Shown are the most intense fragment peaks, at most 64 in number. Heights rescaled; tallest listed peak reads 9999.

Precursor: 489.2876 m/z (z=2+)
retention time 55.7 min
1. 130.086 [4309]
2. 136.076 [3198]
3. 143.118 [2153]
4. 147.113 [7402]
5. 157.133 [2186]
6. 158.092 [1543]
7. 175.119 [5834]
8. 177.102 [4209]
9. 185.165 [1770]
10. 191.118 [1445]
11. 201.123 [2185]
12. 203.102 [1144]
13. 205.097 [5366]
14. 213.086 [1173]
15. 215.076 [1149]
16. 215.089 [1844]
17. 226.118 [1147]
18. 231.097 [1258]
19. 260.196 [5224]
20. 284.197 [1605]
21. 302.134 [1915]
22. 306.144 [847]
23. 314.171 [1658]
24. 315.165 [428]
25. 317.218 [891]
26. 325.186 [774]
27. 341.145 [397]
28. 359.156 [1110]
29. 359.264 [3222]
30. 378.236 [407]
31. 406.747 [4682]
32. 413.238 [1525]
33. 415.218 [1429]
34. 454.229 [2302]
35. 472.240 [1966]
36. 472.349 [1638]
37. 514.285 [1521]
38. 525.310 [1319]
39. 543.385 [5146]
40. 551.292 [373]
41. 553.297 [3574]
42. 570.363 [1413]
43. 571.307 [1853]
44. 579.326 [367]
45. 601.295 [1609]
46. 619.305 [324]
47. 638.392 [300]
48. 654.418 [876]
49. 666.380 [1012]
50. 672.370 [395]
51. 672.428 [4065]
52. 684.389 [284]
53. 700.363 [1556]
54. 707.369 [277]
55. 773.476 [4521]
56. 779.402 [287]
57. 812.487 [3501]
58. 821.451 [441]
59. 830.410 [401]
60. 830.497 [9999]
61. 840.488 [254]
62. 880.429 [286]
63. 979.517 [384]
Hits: {"FGTEALVIK": 0.99}
Chemical formula: C46H76N10O13
Theoretical neutral mass: 976.5593 Da
Precursor mass error: +1.3 ppm
Cleavages seen: 8 of 8
Peak annotations: y1 (147.113), y2 (260.196), y3 (359.264), y4 (472.349), y5 (543.385), y6 (672.428), y7 (773.476), y8 (830.497), b2 (205.097), b3 (306.144), b6 (619.305), y1-NH3 (130.086), y6-H2O (654.418), y7-H2O²⁺ (378.236), y8-H2O (812.487), y8-H2O²⁺ (406.747), b6-H2O (601.295), b7-H2O (700.363), a2 (177.102), internal-TE-CO (203.102), internal-TE-H2O (213.086), internal-TE (231.097), internal-ALV (284.197), internal-TEA (302.134), internal-EAL (314.171), internal-GTEA (359.156), internal-EALV (413.238), internal-TEAL (415.218)

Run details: Peptides were generated by digestion with trypsin. Data were collected on Q Exactive.